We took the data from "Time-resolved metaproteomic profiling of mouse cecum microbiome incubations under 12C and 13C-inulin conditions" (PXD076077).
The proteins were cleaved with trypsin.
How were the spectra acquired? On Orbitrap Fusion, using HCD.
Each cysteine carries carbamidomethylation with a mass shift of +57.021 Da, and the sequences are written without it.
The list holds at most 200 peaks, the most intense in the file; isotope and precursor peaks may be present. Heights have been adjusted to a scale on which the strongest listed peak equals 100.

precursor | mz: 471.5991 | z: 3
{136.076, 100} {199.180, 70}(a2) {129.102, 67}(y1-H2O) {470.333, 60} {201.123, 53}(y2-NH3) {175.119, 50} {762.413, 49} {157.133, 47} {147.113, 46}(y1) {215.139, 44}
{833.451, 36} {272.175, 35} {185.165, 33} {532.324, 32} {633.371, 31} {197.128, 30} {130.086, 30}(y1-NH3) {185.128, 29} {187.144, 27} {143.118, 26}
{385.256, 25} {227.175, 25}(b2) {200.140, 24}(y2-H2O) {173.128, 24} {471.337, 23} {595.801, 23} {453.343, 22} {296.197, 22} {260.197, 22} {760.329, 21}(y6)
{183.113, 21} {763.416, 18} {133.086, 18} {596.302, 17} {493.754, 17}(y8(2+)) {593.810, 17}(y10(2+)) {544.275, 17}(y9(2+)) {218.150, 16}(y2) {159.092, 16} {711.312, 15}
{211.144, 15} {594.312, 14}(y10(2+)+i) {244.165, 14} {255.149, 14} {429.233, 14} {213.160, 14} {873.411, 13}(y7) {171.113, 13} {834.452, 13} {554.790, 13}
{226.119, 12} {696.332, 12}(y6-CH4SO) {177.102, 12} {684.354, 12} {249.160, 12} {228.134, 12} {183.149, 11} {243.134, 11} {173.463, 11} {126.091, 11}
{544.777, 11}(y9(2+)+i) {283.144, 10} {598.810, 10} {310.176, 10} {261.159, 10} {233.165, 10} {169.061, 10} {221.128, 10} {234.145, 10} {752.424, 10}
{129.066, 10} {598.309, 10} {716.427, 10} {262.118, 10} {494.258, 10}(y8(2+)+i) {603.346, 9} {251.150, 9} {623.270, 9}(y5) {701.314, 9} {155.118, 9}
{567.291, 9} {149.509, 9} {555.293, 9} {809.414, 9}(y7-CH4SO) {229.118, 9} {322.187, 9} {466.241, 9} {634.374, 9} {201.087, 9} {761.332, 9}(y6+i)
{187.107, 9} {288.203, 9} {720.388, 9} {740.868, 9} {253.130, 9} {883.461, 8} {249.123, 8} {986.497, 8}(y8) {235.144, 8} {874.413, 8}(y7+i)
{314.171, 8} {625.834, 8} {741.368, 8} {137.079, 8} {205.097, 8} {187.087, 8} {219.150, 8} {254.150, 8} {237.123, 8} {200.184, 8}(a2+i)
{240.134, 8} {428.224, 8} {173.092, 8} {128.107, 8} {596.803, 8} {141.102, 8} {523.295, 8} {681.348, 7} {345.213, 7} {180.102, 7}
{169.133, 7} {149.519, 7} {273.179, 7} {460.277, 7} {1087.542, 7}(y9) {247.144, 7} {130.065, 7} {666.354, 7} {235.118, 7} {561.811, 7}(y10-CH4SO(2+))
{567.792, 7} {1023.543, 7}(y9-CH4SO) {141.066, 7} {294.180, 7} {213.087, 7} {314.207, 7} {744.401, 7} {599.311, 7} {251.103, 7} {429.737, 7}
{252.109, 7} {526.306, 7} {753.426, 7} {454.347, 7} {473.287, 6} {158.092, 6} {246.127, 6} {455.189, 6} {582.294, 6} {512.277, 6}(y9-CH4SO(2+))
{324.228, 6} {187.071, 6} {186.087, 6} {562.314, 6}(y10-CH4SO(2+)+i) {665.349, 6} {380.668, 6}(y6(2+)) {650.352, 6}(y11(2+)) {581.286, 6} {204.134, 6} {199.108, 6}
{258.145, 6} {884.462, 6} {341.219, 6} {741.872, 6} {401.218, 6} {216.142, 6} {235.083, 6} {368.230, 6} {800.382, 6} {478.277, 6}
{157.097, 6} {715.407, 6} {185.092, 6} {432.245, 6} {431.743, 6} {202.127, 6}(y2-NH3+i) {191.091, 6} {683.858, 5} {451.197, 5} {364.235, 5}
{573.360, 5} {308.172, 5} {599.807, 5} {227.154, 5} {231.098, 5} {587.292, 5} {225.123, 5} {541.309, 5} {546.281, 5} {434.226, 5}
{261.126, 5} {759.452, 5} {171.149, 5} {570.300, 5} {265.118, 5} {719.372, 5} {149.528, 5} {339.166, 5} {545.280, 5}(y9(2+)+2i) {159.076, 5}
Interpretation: ILVTLLHEM[Oxidation]EAK (99%)
Molecular formula: C63H109N15O19S
Theoretical neutral mass: 1411.7745 Da
Precursor error: +0.7 ppm
Share of listed intensity explained: 22%
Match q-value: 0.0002
Precursor neutral mass: 1411.775 Da
Residues the ladder does not order: E8-E10